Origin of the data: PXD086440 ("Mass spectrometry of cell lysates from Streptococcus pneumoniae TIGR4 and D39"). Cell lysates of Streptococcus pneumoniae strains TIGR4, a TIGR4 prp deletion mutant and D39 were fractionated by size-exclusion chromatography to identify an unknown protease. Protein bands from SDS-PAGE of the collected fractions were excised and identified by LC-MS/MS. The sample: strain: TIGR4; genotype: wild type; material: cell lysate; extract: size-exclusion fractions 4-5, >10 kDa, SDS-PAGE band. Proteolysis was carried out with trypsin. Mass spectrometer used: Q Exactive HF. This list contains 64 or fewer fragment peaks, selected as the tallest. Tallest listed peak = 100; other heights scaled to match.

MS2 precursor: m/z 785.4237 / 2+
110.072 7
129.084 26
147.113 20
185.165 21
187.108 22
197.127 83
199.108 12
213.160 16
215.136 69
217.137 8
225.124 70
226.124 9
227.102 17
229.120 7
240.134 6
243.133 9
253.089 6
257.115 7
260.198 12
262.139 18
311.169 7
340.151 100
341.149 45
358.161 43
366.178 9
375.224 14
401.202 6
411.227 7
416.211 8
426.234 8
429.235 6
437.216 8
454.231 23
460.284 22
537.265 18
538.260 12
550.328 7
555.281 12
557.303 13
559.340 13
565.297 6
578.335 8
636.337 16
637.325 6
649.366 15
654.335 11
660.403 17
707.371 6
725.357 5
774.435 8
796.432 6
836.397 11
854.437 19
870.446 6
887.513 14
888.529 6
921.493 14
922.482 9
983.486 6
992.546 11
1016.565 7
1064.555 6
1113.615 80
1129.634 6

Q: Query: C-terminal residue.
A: K, lysine.

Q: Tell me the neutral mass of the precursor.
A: By the relation M = (m/z − 1.00728) × 2, M is 1568.833 Da.

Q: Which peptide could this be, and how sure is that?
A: EIDVPENLTVAEIK (confidence 99%)

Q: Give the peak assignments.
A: y1+ at 147.113; y2+ at 260.198; y4+ at 460.284; y5+ at 559.340; y6+ at 660.403; y8+ at 887.513; y9+ at 1016.565; y10+ at 1113.615; y10++ at 557.303; b2+ at 243.133; b3+ at 358.161; b2-H2O+ at 225.124; b3-H2O+ at 340.151; a2+ at 215.136; internal VP at 197.127; internal PE-CO at 199.108; internal PE at 227.102; internal ID at 229.120; internal TVAE at 401.202; internal PENL at 454.231; internal PENLT at 555.281

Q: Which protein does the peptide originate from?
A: Chorismate synthase (aroC, Q04JX3, Streptococcus pneumoniae), residues 168 to 181.

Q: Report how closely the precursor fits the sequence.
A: Taking 785.4222 as the calculated m/z, the error equals +2.0 ppm.

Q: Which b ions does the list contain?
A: b2 and b3.

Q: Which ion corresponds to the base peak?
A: m/z 340.151 corresponds to b3-H2O+, i.e. the first 3 residues (EID), charge 1+ after loss of water.